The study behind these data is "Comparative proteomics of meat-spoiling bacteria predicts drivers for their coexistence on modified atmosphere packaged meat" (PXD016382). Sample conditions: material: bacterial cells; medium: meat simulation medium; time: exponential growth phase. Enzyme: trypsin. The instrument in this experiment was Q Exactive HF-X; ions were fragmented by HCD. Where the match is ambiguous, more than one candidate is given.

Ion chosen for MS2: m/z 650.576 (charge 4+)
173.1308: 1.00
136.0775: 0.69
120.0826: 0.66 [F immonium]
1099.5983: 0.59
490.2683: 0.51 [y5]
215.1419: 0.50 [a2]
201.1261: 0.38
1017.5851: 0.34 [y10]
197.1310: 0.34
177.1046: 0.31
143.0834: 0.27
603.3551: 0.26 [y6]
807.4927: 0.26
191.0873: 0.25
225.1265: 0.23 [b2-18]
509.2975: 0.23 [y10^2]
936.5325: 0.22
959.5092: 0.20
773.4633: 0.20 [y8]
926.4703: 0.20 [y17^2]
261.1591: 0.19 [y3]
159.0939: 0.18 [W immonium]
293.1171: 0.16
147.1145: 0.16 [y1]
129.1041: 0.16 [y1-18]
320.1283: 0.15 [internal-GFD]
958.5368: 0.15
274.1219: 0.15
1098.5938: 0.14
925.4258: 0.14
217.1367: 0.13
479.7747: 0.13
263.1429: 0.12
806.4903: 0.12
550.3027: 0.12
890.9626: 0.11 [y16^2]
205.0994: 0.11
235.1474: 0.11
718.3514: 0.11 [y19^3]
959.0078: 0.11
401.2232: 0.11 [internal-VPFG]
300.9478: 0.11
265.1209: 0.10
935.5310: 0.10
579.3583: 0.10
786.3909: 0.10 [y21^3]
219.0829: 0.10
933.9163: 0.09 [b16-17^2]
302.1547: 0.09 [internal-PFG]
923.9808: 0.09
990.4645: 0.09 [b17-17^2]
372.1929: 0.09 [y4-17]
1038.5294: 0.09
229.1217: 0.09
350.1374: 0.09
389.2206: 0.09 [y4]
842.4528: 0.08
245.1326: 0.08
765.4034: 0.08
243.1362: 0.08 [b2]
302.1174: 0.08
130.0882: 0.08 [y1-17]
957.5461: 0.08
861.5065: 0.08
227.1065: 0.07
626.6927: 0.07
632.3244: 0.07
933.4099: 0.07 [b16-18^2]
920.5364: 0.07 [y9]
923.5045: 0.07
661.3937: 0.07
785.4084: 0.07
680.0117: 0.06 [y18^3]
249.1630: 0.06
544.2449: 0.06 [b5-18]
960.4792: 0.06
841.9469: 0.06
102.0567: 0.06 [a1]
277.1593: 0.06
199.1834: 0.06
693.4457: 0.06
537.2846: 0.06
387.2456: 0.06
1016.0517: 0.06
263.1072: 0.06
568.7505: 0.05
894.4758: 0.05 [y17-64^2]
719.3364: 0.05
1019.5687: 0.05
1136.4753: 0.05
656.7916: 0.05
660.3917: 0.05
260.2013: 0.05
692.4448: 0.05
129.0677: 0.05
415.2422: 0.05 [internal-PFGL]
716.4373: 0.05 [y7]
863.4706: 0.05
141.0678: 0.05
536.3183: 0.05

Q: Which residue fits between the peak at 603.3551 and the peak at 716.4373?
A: Observed 113.0822, residue mass 113.0841, matched to leucine or isoleucine (L/I).

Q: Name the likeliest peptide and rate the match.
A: {"ELGFDWADQM(+15.99)HHVPFGLITQGGK": "high, 99%"}
Likely also present: SIYENITFALK [z=2] - b2 = 201.1261; y2 = 260.2013; y5 = 579.3583; y6 = 692.4448; y7 = 806.4903; y8 = 935.5310; y9 = 1098.5938